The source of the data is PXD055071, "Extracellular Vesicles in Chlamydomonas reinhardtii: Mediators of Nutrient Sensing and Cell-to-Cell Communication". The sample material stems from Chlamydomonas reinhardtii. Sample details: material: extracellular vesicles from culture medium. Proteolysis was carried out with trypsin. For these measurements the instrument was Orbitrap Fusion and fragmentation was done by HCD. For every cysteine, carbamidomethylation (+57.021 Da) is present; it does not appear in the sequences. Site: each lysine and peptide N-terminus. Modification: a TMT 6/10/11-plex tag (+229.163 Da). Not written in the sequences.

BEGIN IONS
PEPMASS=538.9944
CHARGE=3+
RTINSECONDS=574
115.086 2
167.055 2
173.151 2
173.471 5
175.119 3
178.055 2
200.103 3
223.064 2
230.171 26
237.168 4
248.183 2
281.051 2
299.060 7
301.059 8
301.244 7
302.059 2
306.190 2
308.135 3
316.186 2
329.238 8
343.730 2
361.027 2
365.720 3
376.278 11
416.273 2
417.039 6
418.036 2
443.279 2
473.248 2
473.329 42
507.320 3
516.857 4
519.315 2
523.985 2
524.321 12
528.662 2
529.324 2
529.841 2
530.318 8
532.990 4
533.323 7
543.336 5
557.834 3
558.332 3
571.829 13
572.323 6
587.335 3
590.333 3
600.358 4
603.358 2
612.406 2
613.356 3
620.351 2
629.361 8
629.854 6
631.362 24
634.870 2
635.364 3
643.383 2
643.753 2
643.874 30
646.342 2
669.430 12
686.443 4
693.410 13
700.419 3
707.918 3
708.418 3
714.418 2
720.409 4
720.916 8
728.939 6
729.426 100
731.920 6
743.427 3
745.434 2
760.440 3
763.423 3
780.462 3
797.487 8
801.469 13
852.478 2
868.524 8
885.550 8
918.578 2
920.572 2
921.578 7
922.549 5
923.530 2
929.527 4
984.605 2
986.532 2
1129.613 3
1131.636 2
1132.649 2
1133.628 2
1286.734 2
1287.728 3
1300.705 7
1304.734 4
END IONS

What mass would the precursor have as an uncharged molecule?
Mass (neutral) 1613.961 Da, computed as (m/z − 1.00728) × 3.

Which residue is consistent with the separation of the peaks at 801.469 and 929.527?
Observed 128.058, residue mass 128.059, matched to glutamine (Q).

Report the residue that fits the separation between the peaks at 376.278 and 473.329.
Subtraction gives 97.051, which matches the residue mass of proline (P) (97.053).

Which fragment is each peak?
y1 (376.278), y2 (473.329), y2²⁺ (237.168), y4 (686.443), y4²⁺ (343.730), y6 (885.550), y6²⁺ (443.279), y7 (984.605), y8²⁺ (543.336), y9²⁺ (600.358), y10 (1286.734), y10²⁺ (643.874), b1 (329.238), b2 (416.273), b3 (530.318), b4 (631.362), b6 (801.469), b7 (929.527), b9²⁺ (571.829), b10²⁺ (620.351), y3-NH3 (612.406), y4-NH3 (669.430), y5-NH3 (797.487), y6-NH3 (868.524), y10-H2O²⁺ (634.870), y10-NH3²⁺ (635.364), b4-H2O (613.356), a1 (301.244), precursor-H2O³⁺ (532.990), precursor-NH3³⁺ (533.323), internal AQ (200.103), cleaved tag (230.171), y10 iso1 (1287.728)

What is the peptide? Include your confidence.
VSNTVAQGRPK
Posterior probability: 0.99
Next best: none found

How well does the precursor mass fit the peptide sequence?
The expected m/z is 538.9946, making the error -0.3 ppm.

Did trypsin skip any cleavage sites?
The peptide contains none.